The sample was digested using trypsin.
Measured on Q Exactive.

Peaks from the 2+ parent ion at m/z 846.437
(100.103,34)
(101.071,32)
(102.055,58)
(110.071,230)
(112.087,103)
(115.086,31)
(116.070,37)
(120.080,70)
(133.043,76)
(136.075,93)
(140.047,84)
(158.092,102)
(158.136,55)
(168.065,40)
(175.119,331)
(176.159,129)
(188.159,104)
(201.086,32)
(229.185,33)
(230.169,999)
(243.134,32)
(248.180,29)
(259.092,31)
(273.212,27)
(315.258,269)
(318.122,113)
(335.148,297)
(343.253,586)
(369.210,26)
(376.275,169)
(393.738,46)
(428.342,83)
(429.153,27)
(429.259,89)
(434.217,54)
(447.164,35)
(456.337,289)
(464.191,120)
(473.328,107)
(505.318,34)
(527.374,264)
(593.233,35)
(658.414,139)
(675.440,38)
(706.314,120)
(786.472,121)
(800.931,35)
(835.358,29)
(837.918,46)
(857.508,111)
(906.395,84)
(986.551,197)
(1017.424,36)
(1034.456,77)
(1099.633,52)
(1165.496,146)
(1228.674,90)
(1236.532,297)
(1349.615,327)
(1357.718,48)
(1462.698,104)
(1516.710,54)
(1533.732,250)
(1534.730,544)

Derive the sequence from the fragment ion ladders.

Precursor m/z = 846.437, charge = 2+, neutral mass = 1690.859 Da.

Starting from water plus a proton (19.018), the y series reads from the C-terminus:
y1 175.119: +156.101 = R
y2 335.148: +160.029 = C(+57.02)
y3 464.191: +129.043 = E
y4 593.233: +129.042 = E
y5 706.314: +113.081 = L/I
y6 835.358: +129.044 = E
y7 906.395: +71.037 = A
y8 1034.456: +128.061 = Q
y9 1165.496: +131.040 = M
y10 1236.532: +71.036 = A
y11 1349.615: +113.083 = L/I
From the last y ion up to MH+: 342.25 = L/I with the terminal +229.16

Take a proton (1.007) as the start and read the b series from the N-terminus:
b1 343.253: +342.246 = L/I with the terminal +229.16
b2 456.337: +113.084 = L/I
b3 527.374: +71.037 = A
b4 658.414: +131.040 = M
b5 786.472: +128.058 = Q
b6 857.508: +71.036 = A
b7 986.551: +129.043 = E
b8 1099.633: +113.082 = L/I
b9 1228.674: +129.041 = E
b10 1357.718: +129.044 = E
Remaining mass between the last b ion and MH+ - H2O: 316.14 = perhaps C(+57.02) + R (order unknown)

The peptide that matches is (+229.16)-LIAMQAELEEC(+57.02)R, with a calculated mass of 1690.859 Da. The ladders do not distinguish L from I.

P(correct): 0.99
Annotation: 101.07 = imm. Q; 102.06 = imm. E; 112.09 = imm. R-NH3; 133.04 = imm. C(cam); 158.09 = y1-NH3+; 175.12 = y1+; 201.09 = internal AE; 230.17 = tag ion; 243.13 = internal EL; 259.09 = internal EE; 315.26 = a1+; 318.12 = y2-NH3+; 335.15 = y2+; 343.25 = b1+; 428.34 = a2+; 447.16 = y3-NH3+; 456.34 = b2+; 464.19 = y3+; 527.37 = b3+; 593.23 = y4+; 658.41 = b4+; 706.31 = y5+; 786.47 = b5+; 835.36 = y6+; 837.92 = precursor-NH3++; 857.51 = b6+; 906.40 = y7+; 986.55 = b7+; 1017.42 = y8-NH3+; 1034.46 = y8+; 1099.63 = b8+; 1165.50 = y9+; 1228.67 = b9+; 1236.53 = y10+; 1349.62 = y11+; 1357.72 = b10+